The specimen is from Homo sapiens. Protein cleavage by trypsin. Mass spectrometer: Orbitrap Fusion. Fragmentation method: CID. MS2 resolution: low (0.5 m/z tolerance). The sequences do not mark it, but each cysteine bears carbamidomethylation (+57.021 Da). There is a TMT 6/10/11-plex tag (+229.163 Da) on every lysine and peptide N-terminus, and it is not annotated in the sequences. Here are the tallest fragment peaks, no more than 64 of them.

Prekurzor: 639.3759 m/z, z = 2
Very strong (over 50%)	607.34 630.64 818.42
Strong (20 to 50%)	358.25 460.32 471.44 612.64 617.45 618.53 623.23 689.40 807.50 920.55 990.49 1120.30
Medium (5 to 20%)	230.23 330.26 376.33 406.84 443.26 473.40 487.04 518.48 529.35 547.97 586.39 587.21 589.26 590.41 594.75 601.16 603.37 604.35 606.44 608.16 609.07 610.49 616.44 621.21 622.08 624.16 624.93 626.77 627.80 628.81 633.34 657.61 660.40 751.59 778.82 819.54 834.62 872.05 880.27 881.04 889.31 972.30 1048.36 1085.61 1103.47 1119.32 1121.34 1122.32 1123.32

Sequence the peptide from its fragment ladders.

The precursor, m/z 639.3759 with charge state 2+, has neutral mass 1276.737 Da.

We read the y series from the C-terminus, starting from water plus a proton (19.018):
y ion 460.32: +441.30 = an unresolved gap
y ion 589.26: +128.94 = E
y ion 660.40: +71.14 = A
y ion 807.50: +147.10 = F
y ion 920.55: +113.05 = L/I
Final y -> MH+: 357.19 = Q with the terminal +229.16

b series, N-terminal end first, starting from the mass of a proton (1.007):
b1 358.25: +357.24 = Q with the terminal +229.16
b2 471.44: +113.19 = L/I
b3 618.53: +147.09 = F
b4 689.40: +70.87 = A
b5 818.42: +129.02 = E
b7 990.49: +172.07 = a gap that fits A + T, or D + G (order open)
b8 1103.47: +112.98 = L/I
Between the last b ion and the whole peptide (MH+ - H2O): 156.26 = R

Result: QLFAE[gap 172.07]LR, incomplete where a mass is shown. Each L may be isoleucine.

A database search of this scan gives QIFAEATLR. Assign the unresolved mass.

AT accounts for the 172.07 gap (calc. 172.085).
Whole peptide: calculated 1276.734 Da, measured 1276.737.

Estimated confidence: 99%
Assignments:
precursor-18^2+: 630.64
b5: 818.42
y8: 920.55
y4: 460.32
b3: 618.53
y7: 807.50
b1: 358.25
b2: 471.44
b7: 990.49
b4: 689.40
b8-18: 1085.61
y6: 660.40
a2 or y4-17: 443.26
a1: 330.26
y5: 589.26
b8: 1103.47
b5 isotope: 819.54